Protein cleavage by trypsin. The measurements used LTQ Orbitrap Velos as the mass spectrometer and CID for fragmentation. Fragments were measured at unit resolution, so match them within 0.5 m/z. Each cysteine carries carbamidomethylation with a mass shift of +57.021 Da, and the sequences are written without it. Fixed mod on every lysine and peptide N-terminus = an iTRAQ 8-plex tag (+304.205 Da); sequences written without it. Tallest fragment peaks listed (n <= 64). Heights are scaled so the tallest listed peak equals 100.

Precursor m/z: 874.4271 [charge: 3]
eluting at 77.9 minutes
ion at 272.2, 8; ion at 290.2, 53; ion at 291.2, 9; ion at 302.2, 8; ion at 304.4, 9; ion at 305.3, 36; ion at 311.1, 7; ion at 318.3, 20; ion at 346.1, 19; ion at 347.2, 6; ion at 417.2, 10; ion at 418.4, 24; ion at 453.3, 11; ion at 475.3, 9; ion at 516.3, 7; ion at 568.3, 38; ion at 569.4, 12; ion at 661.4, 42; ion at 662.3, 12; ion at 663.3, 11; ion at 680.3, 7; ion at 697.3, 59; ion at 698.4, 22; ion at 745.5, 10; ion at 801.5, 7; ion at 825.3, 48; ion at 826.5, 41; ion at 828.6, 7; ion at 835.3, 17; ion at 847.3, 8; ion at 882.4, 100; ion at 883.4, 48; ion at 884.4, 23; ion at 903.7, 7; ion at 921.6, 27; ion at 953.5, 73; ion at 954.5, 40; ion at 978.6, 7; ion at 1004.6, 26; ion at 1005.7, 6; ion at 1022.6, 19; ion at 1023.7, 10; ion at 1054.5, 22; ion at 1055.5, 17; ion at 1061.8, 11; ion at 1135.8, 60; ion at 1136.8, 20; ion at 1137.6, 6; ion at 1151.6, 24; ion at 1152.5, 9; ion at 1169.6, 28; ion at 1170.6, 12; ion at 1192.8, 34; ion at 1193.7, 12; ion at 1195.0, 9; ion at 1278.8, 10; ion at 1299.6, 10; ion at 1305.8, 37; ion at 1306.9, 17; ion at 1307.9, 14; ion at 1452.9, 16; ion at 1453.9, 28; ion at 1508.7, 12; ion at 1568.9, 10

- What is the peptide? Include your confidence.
  IGGEPYTLGLFDTAGQEDYDR
Confidence: 99%

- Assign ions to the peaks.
  272.2 → y2-H2O
290.2 → y2
418.4 → b1
453.3 → y3
475.3 → b2
568.3 → y4
569.4 → y4 iso1
661.4 → b4
662.3 → b4 iso1
680.3 → y5-NH3
697.3 → y5
698.4 → y5 iso1
825.3 → y6
835.3 → b13^2
882.4 → y7
883.4 → y7 iso1
903.7 → b6-H2O
921.6 → b6
953.5 → y8
954.5 → y8 iso1
1004.6 → b7-H2O
1005.7 → b7-H2O iso1
1022.6 → b7
1023.7 → b7 iso1
1054.5 → y9
1055.5 → y9 iso1
1135.8 → b8
1136.8 → b8 iso1
1151.6 → y10-H2O
1152.5 → y10-H2O iso1
1169.6 → y10
1170.6 → y10 iso1
1192.8 → b9
1193.7 → b9 iso1
1299.6 → y11-NH3
1305.8 → b10
1306.9 → b10 iso1
1452.9 → b11

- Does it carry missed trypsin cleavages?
  Count: 0.

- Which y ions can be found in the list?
  y2, y3, y4, y5, y6, y7, y8, y9 and y10.

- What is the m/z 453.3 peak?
  Assignment for m/z 453.3: y3, i.e. the last 3 residues (YDR), charge 1+.